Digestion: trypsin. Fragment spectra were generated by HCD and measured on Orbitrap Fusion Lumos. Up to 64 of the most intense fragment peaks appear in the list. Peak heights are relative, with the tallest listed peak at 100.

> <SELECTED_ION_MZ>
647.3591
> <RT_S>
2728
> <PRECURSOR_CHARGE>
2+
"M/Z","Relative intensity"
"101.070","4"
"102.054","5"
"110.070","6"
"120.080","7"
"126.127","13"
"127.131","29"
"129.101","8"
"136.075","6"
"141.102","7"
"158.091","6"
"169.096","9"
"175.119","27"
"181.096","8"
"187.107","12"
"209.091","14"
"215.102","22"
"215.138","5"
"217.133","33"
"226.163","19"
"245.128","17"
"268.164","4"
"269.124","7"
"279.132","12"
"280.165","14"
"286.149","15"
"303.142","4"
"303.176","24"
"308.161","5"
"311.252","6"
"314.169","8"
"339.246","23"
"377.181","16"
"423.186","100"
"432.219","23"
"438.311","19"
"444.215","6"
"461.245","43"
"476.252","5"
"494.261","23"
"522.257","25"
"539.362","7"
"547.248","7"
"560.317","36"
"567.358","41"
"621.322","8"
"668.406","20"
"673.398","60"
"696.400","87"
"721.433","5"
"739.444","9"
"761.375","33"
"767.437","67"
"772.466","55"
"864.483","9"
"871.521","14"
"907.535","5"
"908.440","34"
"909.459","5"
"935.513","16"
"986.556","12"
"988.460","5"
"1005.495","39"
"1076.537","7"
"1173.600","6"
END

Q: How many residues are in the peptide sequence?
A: A total of 12 residues.

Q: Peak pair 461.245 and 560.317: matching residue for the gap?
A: They sit 99.072 apart, and that matches valine (V) (residue mass 99.068).

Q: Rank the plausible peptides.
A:
1. [Gln->pyro-Glu]-QPVDVVLVGTQR [0.99]

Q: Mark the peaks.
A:
- 175.119: y1
- 303.176: y2
- 461.245: y4
- 560.317: y5
- 673.398: y6
- 772.466: y7
- 986.556: y9
- 209.091: b2
- 308.161: b3
- 423.186: b4
- 522.257: b5
- 621.322: b6
- 158.091: y1-NH3
- 286.149: y2-NH3
- 444.215: y4-NH3
- 181.096: a2
- 280.165: a3
- 494.261: a5
- 314.169: VDV internal
- 101.070: Q immonium

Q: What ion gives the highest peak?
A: m/z 423.186, ion b4, the first 4 residues (QPVD), charge 1+.

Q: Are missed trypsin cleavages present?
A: None were missed.

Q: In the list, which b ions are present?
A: b2, b3, b4, b5 and b6.